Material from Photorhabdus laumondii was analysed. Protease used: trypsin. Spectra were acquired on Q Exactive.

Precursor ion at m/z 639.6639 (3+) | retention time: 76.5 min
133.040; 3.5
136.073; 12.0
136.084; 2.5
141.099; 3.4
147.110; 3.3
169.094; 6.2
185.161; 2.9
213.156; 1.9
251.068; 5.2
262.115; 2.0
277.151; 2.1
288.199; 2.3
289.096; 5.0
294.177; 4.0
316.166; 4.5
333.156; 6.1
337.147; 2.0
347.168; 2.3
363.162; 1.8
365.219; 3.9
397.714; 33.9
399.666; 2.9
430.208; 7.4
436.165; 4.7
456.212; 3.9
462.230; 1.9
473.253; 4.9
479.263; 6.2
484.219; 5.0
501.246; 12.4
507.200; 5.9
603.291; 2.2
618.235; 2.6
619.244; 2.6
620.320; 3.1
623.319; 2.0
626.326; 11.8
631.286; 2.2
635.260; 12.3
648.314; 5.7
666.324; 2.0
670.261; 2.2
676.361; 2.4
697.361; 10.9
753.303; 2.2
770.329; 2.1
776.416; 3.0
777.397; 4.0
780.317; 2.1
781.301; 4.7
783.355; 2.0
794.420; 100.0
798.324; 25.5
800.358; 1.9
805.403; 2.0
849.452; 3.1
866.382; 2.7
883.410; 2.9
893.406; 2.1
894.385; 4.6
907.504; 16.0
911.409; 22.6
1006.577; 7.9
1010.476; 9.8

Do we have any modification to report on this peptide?
Yes, modified as follows: carbamidomethylation on C3.

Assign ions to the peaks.
294.177: y2 +FK
365.219: y3 +A
479.263: y4 +N
626.326: y5 +F
697.361: y6 +A
794.420: y7 +P
397.714: y7^2+
907.504: y8 +I
1006.577: y9 +V
289.096: b3 +AGC(cam)
436.165: b4 +F
507.200: b5 +A
635.260: b6 +Q
798.324: b7 +Y
911.409: b8 +L
1010.476: b9 +V
277.151: y2-NH3
462.230: y4-NH3
777.397: y7-NH3
618.235: b6-NH3
780.317: b7-H2O
781.301: b7-NH3
893.406: b8-H2O
894.385: b8-NH3
770.329: a7
883.410: a8
141.099: int. PA-CO
169.094: int. PA
185.161: int. LV-CO
213.156: int. LV
262.115: int. FN
316.166: int. PAF
333.156: int. AFN
347.168: int. FAQ
363.162: int. AQY
430.208: int. PAFN
501.246: int. PAFNA
648.314: int. PAFNAF
133.040: immonium C(cam)

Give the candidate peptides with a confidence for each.
AGC(cam)FAQYLVIPAFNAFK
Probability: 99%